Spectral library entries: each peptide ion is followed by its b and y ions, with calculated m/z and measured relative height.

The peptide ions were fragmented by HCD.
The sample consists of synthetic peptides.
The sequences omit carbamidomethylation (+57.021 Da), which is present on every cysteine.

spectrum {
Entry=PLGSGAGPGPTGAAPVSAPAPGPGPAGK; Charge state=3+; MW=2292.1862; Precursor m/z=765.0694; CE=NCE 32
n,m/z,intensidade,atribuição
1,147.113,28,y1
2,204.134,23,y2
3,211.144,3,b2
4,268.166,3,b3
5,275.171,5,y3
6,340.690,16,y8^2+
7,355.198,17,b4
8,424.735,20,y10^2+
9,429.246,4,y5
10,460.253,4,y11^2+
11,483.256,17,b6
12,526.298,31,y6
13,540.278,11,b7
14,553.304,7,y13^2+
15,583.320,8,y7
16,601.830,18,y14^2+
17,637.330,4,b8
18,680.373,94,y8
19,751.410,7,y9
20,848.462,100,y10
21,892.452,1,b11
22,919.500,5,y11
23,949.474,17,b12
24,1006.532,22,y12
25,1013.521,1,y25^2+
26,1020.511,21,b13
27,1091.548,49,b14
28,1098.574,3,y27^2+
29,1105.600,6,y13
30,1202.653,29,y14
31,1374.701,4,b17
32,1445.738,1,b18
}

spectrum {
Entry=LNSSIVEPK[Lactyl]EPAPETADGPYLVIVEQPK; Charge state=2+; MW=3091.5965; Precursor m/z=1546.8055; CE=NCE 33
n,m/z,intensidade,atribuição
1,147.113,8,y1
2,228.134,25,b2
3,244.166,53,y2
4,315.166,18,b3
5,402.198,28,b4
6,501.267,45,y4
7,600.335,34,y5
8,713.419,49,y6
9,812.488,21,y7
10,878.462,12,y16^2+
11,962.507,18,y18^2+
12,1185.688,24,y10
13,1242.709,100,y11
14,1357.736,28,y12
15,1428.773,19,y13
16,1755.916,67,y16
17,1924.006,65,y18
}

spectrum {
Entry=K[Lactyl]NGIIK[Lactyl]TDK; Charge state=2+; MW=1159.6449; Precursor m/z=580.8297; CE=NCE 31
n,m/z,intensidade,atribuição
1,147.113,44,y1
2,243.140,4,b4^2+
3,262.140,20,y2
4,315.166,44,b2
5,363.187,52,y3
6,372.188,35,b3
7,485.272,12,b4
8,563.304,89,y4
9,598.356,9,b5
10,676.388,73,y5
11,789.472,11,y6
12,798.472,1,b6
13,846.493,100,y7
14,899.520,1,b7
15,960.536,50,y8
16,1014.547,2,b8
}

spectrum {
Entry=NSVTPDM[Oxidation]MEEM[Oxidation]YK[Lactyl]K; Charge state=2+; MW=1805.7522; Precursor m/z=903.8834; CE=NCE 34
n,m/z,intensidade,atribuição
1,147.113,33,y1
2,202.082,89,b2
3,301.151,100,b3
4,347.229,46,y2
5,402.198,79,b4
6,657.328,26,y4
7,703.288,52,y10^2+
8,786.370,32,y5
9,915.413,27,y6
10,1308.516,19,y9
11,1405.568,96,y10
}

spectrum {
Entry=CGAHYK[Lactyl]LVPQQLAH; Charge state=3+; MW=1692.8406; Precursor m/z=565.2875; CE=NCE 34
n,m/z,intensidade,atribuição
1,156.077,59,y1
2,227.114,27,y2
3,340.198,14,y3
4,347.188,50,y6^2+
5,468.257,24,y4
6,549.774,10,b9^2+
7,596.315,11,y5
8,693.368,100,y6
9,792.436,2,y7
}

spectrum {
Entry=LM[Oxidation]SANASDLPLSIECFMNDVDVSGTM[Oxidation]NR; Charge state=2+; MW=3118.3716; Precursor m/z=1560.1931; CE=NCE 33
n,m/z,intensidade,atribuição
1,175.119,100,y1
2,261.127,47,b2
3,604.276,63,b6
4,681.298,70,y6
5,780.367,47,y7
6,806.335,41,b8
7,895.394,57,y8
8,994.462,40,y9
}

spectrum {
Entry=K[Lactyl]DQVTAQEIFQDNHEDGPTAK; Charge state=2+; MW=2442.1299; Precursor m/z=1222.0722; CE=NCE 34
n,m/z,intensidade,atribuição
1,218.150,10,y2
2,316.150,49,b2
3,416.250,13,y4
4,444.209,100,b3
5,473.272,48,y5
6,543.277,37,b4
7,588.299,16,y6
8,717.341,17,y7
9,854.400,11,y8
10,968.443,10,y9
11,1083.470,16,y10
12,1358.597,25,y12
13,1600.724,12,y14
}

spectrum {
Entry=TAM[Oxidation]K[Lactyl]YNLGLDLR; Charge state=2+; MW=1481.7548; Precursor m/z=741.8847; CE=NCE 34
n,m/z,intensidade,atribuição
1,173.092,15,b2
2,175.119,76,y1
3,288.203,100,y2
4,320.127,18,b3
5,403.230,15,y3
6,516.314,6,y4
7,520.244,10,b4
8,573.336,48,y5
9,655.842,4,y10^2+
10,683.307,3,b5
11,686.420,24,y6
12,800.462,65,y7
13,963.526,92,y8
14,1163.642,57,y9
}